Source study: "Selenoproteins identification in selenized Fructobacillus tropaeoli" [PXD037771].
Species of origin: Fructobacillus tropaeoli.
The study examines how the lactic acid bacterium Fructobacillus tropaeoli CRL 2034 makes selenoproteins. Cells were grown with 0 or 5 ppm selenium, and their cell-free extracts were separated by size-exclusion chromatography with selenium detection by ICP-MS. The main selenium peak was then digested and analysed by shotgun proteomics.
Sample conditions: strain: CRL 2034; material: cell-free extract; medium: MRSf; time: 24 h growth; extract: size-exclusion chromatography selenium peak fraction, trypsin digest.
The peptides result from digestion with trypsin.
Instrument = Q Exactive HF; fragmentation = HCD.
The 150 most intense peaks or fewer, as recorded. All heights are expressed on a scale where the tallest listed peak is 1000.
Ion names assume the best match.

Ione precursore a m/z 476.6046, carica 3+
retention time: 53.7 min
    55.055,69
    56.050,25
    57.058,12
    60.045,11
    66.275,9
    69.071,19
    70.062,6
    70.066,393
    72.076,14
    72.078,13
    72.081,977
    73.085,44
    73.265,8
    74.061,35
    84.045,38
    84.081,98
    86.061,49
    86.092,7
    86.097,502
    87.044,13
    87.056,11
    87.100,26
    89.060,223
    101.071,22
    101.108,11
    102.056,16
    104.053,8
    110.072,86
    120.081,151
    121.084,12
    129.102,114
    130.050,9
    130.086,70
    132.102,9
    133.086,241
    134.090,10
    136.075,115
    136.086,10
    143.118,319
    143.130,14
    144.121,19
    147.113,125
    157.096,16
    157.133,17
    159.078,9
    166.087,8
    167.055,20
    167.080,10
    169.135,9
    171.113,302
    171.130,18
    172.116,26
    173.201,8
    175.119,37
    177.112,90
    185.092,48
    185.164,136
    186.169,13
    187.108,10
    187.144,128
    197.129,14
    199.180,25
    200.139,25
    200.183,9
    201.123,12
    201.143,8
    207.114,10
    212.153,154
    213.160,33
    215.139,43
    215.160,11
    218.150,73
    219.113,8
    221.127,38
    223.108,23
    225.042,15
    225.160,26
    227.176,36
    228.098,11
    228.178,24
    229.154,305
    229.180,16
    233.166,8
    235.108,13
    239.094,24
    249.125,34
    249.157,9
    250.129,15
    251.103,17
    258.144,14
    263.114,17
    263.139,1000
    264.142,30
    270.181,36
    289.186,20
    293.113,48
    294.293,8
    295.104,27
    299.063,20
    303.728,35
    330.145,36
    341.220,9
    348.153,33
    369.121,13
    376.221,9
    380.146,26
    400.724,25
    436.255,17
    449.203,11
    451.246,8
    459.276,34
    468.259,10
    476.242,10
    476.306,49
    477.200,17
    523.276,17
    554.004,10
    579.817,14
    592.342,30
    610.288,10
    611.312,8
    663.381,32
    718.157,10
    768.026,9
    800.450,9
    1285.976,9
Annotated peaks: imm S (60.045), imm V (72.081), imm V 13C (73.085), y1++ (74.061), imm K-NH3 (84.081), imm L/I (86.097), imm L/I 13C (87.100), imm K (101.108), imm H (110.072), imm F (120.081), imm F 13C (121.084), y1-H2O (129.102), y1-NH3 (130.086), a2 (143.118), a2 13C (144.121), y1 (147.113), int. GV (157.096), b2 (171.113), b2 13C (172.116), int. VI-CO (185.164), int. VI-CO 13C (186.169), y2-H2O (200.139), y2-NH3 (201.123), y2-H2O 13C (201.143), int. VI (213.160), y2 (218.150), int. FA (219.113), int. IGS (258.144), b3 (270.181), y3 (289.186), int. AVIG (341.220), y8++ (400.724), y4 (436.255), y9++ (451.246), y11++ (523.276), y12++ (579.817), y6 (592.342), y7 (663.381)
Candidate peptides:
* VAVIGSTHAGVFAAK (99%)
Modifications: none
Bonds covered: 11 of 14
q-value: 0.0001
Precursor neutral mass: 1426.792 Da
Order not fixed by the main ion series: V1-A2, G5-S6, G10-V11